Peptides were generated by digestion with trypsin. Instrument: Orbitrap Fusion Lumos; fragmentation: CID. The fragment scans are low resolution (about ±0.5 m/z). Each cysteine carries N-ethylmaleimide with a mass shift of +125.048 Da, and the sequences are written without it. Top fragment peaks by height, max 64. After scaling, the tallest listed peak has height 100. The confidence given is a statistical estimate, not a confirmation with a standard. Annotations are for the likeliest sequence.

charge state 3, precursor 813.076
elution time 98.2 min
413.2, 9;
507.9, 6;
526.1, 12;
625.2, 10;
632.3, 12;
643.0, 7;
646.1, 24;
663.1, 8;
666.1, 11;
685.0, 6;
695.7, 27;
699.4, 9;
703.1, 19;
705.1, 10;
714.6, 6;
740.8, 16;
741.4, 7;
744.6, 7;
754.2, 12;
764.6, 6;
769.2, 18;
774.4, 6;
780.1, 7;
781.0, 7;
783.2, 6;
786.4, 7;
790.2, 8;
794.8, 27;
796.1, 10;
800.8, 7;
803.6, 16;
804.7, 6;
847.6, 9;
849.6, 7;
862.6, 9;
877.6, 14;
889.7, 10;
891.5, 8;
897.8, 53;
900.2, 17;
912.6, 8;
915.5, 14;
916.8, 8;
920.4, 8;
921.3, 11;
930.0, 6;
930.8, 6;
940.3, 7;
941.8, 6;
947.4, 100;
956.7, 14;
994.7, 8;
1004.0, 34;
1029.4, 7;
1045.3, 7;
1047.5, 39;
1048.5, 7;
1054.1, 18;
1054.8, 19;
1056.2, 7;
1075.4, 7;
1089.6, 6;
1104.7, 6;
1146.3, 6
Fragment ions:
* 526.1 = b5-H2O
* 625.2 = b6-H2O
* 646.1 = b12²⁺
* 666.1 = y6
* 695.7 = b13²⁺
* 754.2 = y13²⁺
* 769.2 = b14²⁺
* 847.6 = y15²⁺
* 877.6 = b16-H2O²⁺
* 897.8 = y16²⁺
* 900.2 = y8
* 947.4 = y17²⁺
* 1004.0 = y18²⁺
* 1029.4 = y9-H2O
* 1047.5 = y9
* 1048.5 = y9+i
* 1054.8 = y19²⁺
* 1075.4 = b20²⁺
* 1146.3 = y10
Likeliest peptide: DTLTIVTADHSHVFSFGGYTLR - secure
Modifications: none
Molecular formula: C110H165N29O34
Theoretical neutral mass: 2436.2074 Da
Bonds covered: 11 of 21
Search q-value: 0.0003
Order not shown by the fragments: D1-L3, A8-D9, H10-H12, S15-F16, G17-T20, L21-R22